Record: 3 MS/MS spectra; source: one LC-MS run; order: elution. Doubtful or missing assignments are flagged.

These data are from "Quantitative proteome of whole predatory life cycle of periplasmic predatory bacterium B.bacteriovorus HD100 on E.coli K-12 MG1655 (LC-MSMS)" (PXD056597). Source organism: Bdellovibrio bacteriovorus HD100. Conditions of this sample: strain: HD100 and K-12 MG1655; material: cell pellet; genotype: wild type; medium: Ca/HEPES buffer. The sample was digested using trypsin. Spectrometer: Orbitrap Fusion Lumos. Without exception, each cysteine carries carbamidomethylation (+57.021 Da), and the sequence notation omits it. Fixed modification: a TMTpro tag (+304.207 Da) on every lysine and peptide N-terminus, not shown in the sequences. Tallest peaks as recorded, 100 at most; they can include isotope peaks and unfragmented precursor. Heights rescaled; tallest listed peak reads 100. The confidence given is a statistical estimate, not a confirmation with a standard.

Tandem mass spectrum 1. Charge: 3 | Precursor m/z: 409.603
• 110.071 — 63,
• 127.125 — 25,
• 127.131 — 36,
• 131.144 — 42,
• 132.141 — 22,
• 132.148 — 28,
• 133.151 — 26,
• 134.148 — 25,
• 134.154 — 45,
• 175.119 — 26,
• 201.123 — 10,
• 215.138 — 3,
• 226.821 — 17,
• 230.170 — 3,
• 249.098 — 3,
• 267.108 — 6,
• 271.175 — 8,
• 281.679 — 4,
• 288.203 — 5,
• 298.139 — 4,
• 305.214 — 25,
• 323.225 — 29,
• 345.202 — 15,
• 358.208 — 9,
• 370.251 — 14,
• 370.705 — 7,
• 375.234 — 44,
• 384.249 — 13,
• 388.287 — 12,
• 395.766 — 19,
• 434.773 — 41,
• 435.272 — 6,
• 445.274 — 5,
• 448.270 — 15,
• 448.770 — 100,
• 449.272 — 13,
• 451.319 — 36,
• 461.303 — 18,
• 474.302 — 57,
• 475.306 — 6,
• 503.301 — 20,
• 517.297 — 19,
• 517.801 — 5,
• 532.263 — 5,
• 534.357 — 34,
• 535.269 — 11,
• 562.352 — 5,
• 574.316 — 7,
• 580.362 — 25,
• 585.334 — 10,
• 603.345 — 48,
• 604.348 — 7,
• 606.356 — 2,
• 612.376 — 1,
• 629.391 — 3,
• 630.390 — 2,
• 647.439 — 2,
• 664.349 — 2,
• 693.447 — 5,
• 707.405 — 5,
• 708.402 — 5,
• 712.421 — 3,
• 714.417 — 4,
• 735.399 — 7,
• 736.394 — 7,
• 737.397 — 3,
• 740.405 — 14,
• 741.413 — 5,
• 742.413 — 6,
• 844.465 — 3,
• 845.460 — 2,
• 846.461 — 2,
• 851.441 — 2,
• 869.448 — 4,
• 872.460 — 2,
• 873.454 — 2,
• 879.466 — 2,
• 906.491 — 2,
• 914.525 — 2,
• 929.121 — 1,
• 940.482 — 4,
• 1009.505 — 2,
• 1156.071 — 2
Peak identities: -
Sequences that fit: unidentified

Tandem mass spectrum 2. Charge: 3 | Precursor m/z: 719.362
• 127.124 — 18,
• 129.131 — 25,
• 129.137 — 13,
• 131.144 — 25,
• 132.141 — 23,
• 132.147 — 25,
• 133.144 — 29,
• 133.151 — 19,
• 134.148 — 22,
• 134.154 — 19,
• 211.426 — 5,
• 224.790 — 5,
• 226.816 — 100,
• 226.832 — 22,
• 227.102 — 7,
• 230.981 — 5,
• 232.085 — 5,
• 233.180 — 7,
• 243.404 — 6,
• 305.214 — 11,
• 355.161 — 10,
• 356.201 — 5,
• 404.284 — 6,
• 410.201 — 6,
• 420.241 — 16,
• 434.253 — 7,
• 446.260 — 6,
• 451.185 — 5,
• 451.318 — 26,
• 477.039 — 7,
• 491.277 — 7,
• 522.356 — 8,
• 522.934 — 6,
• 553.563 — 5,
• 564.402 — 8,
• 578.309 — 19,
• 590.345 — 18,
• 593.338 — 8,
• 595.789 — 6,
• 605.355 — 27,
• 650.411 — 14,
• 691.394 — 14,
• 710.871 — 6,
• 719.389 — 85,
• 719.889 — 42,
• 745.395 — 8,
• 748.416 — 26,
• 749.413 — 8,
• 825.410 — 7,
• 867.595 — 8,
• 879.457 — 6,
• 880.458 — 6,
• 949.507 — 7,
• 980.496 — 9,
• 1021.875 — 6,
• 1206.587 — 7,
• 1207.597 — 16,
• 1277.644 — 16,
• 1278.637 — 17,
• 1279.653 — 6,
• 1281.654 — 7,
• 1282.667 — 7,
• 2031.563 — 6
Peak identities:
reporter ion	127.124
reporter ion	129.131
reporter ion	129.137
reporter ion	131.144
reporter ion	132.141
reporter ion	132.147
reporter ion	133.144
reporter ion	133.151
reporter ion	134.148
reporter ion	134.154
cleaved tag	305.214
int PEQ	355.161
b1	420.241
b3	578.309
y5	593.338
b4	691.394
b5	748.416
b5 13C	749.413
b6	879.457
b6 13C	880.458
y8	980.496
y10	1206.587
y11	1277.644
y11 13C	1278.637
Sequences that fit: {"DTGIGMAPEQMQGLFTR": "90%"}
Taxon: Bdellovibrio bacteriovorus

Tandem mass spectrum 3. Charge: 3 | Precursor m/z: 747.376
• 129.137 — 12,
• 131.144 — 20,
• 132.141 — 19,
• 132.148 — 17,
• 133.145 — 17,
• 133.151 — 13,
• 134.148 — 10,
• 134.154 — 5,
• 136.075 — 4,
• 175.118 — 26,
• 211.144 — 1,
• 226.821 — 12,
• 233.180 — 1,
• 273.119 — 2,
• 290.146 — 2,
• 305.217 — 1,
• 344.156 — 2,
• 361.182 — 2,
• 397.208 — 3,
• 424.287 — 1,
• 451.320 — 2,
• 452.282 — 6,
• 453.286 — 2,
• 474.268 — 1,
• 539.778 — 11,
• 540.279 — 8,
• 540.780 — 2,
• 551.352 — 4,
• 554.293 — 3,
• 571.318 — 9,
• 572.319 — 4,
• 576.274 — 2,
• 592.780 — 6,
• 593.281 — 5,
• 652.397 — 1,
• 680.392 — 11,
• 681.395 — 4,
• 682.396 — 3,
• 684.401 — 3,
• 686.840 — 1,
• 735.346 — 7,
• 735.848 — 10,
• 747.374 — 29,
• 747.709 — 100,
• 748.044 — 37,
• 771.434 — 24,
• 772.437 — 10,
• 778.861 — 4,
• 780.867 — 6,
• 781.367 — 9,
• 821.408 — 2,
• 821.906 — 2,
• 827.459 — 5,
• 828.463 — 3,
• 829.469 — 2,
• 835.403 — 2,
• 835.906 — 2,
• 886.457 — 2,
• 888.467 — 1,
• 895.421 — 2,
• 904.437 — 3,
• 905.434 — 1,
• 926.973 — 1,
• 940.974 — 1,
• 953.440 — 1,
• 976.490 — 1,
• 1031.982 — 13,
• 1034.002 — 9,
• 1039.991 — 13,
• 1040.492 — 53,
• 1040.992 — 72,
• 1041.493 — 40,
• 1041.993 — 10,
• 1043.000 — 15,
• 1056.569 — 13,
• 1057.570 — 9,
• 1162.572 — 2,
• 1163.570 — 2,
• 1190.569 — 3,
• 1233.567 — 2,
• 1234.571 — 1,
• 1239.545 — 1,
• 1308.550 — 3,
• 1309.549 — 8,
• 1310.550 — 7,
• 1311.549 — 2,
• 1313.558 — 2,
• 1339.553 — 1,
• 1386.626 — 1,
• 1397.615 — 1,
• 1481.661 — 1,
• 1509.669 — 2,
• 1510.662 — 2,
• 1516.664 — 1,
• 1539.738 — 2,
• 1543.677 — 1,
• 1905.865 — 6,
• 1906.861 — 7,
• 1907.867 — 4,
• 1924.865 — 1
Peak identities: -
Sequences that fit: unassigned